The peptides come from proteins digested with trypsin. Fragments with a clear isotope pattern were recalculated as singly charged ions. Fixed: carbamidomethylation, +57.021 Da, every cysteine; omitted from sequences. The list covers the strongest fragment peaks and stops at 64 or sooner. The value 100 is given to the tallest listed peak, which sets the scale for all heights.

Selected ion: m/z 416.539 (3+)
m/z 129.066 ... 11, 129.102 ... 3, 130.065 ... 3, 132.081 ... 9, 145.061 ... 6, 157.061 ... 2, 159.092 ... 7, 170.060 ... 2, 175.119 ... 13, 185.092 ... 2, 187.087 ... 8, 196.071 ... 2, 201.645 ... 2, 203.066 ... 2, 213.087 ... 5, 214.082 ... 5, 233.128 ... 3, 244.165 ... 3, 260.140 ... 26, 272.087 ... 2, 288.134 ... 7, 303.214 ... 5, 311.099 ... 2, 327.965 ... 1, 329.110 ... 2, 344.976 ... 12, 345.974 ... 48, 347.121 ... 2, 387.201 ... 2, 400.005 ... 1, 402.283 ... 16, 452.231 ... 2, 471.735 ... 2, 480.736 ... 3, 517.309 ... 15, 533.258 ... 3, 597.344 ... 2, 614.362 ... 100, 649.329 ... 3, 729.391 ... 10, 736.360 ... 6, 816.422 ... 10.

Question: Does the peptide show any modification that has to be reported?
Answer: No, none.

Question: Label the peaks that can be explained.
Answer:
y1 +R 175.119
y2 +K 303.214
y3 +V 402.283
y3^2+ 201.645
y4 +D 517.309
y5 +P 614.362
y6 +D 729.391
y7 +S 816.422
y8^2+ +S 452.231
y9^2+ +G 480.736
b2 +TW 288.134
y9-H2O^2+ 471.735
a2 260.140
GS internal 145.061
DP-CO internal 185.092
SD internal 203.066
DP internal 213.087
GSSD internal 347.121
imm(W) 159.092

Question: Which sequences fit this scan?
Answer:
#1 TWGSSDPDVKR, very strong, 99%

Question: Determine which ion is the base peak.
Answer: Peak at m/z 614.362, assigned y5: the last 5 residues (PDVKR), charge 1+.

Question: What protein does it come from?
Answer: pseudouridine 5'-phosphatase (LOC113499519, A0A7E5W5B2, Trichoplusia ni), residues 136 to 146.

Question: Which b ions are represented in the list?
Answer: b2.